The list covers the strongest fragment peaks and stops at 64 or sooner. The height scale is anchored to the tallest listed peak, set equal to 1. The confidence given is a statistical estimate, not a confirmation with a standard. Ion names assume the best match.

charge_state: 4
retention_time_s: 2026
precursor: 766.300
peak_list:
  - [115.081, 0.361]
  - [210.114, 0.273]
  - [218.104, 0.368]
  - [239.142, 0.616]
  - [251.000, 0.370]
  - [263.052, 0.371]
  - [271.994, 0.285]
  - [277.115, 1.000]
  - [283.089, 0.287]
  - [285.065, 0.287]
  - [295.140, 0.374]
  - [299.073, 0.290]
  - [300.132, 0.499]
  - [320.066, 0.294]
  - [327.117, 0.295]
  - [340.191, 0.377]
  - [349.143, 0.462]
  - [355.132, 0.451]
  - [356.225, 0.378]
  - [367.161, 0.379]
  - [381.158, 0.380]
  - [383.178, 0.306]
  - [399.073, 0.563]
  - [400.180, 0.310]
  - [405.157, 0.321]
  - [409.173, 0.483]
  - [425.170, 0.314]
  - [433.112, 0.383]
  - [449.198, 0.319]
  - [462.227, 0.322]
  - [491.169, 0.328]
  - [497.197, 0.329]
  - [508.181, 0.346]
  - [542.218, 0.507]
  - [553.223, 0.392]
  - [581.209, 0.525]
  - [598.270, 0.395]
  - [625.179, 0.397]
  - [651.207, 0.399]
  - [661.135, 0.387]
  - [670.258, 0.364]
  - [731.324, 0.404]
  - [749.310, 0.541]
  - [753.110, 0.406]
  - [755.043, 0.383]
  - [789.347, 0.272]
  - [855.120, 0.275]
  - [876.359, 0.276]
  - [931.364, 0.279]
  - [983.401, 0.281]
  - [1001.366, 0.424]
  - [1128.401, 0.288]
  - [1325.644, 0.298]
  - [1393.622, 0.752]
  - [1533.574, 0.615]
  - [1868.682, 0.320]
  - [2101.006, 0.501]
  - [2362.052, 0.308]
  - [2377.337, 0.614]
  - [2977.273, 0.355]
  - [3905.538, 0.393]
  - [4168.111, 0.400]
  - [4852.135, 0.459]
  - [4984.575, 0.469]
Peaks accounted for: no assignments
Ranking: not identified

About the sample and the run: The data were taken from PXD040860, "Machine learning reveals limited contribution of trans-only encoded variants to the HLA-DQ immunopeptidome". Biological source: Homo sapiens. Experimental condition: run type: fraction series; strain: IHW09031; material: HLA-homozygous B lymphoblastoid cells; medium: RPMI with 15% fetal bovine serum and sodium pyruvate; extract: HLA-DQ-bound peptides (SPVL3 antibody affinity eluate); fraction: RP-HPLC fraction 22. The analysis was done without digesting the sample with a protease. Instrument of acquisition: TripleTOF 5600.